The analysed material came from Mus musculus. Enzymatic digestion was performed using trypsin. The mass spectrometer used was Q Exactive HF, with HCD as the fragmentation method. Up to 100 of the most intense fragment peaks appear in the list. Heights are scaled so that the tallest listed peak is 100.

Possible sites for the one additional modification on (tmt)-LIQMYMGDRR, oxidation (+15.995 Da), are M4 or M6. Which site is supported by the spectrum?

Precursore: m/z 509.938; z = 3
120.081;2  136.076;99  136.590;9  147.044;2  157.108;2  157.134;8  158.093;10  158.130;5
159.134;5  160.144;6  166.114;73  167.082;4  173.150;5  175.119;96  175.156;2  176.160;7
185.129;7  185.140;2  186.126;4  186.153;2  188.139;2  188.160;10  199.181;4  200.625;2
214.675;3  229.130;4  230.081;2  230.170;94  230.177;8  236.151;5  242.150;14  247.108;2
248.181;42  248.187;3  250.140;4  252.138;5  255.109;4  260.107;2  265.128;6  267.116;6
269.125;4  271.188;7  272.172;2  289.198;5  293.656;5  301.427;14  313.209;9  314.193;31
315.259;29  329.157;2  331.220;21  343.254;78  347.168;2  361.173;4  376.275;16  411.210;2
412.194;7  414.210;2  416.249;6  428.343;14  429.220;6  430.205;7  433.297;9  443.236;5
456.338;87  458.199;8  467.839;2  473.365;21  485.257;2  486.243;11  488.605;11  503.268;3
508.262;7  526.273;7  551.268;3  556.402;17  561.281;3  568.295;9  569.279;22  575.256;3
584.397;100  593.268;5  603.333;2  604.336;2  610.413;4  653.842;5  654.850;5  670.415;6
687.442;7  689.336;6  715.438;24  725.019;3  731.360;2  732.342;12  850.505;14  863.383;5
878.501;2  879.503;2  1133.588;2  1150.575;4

M6 is the modified position, so the peptide reads (tmt)-LIQMYM(ox)GDRR. M6 fits b4 at 715.438 and b5 at 878.501; the alternative, M4, fails to.

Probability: 0.99
Labelled peaks: 136.076 [immonium Y], 157.108 [y1-H2O], 158.093 [y1-NH3], 166.114 [y2++], 175.119 [y1], 230.170 [cleaved tag], 242.150 [int. IQ], 252.138 [y4++], 260.107 [int. QM], 313.209 [y2-H2O], 314.193 [y2-NH3], 315.259 [a1], 329.157 [int. GDR], 331.220 [y2], 343.254 [b1], 428.343 [a2], 429.220 [y3-NH3], 456.338 [b2], 485.257 [y4-H2O], 486.243 [y4-NH3], 488.605 [p-CH4SO+++], 503.268 [y4], 556.402 [a3], 584.397 [b3], 687.442 [a4], 715.438 [b4], 850.505 [a5], 878.501 [b5], 879.503 [b5 M+1], 1133.588 [b8-CH4SO]